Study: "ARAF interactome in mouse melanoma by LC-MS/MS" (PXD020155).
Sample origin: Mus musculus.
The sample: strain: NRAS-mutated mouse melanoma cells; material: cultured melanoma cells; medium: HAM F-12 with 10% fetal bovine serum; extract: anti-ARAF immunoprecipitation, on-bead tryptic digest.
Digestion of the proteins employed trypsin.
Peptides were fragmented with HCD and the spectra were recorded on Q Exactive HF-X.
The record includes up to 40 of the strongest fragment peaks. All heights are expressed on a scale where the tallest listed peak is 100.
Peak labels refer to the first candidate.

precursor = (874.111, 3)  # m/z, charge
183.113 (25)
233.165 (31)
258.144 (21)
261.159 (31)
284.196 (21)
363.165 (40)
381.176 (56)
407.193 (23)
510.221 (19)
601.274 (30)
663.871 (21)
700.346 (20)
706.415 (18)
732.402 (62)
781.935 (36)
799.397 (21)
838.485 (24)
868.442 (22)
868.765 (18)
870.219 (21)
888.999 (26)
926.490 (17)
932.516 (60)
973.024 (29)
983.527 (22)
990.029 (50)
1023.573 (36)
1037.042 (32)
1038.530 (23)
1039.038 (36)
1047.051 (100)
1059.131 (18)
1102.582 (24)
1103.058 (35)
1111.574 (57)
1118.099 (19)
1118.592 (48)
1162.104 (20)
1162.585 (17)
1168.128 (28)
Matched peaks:
ion	m/z
y3 +MEK	407.193
y5 +GH	601.274
y6 +V	700.346
y9 +PLL	1023.573
y11^2 +RF	663.871
y12^2 +H	732.402
y13^2 +V	781.935
y14^2 +L	838.485
y15^2 +T	888.999
y16^2 +S	932.516
y17^2 +D	990.029
y18^2 +N	1047.051
y19^2 +E	1111.574
y20^2 +T	1162.104
b19^2	1039.038
y2-H2O	258.144
y18-NH3^2	1038.530
y19-NH3^2	1103.058
b4-H2O	381.176
b5-H2O	510.221
a2	183.113
precursor-NH3^3	868.442
Peptide call: [-17.0265]-QVSTENDSTLVHRFPLLVGHMEK
Reliability: 99%
PTMs: cyclisation to pyroglutamate on the N-terminus
Chemical formula: C115H182N32O36S
Matched intensity: 64%
Backbone bonds with an ion: 15 of 22
Source protein: E3 ubiquitin-protein ligase MYCBP2 (Mycbp2, Q7TPH6)
Position in protein: 1619-1641
Neutral mass: 2619.311 Da
Order taken from the database: Q1-S3, R13-F14, P15-L17, M21-K23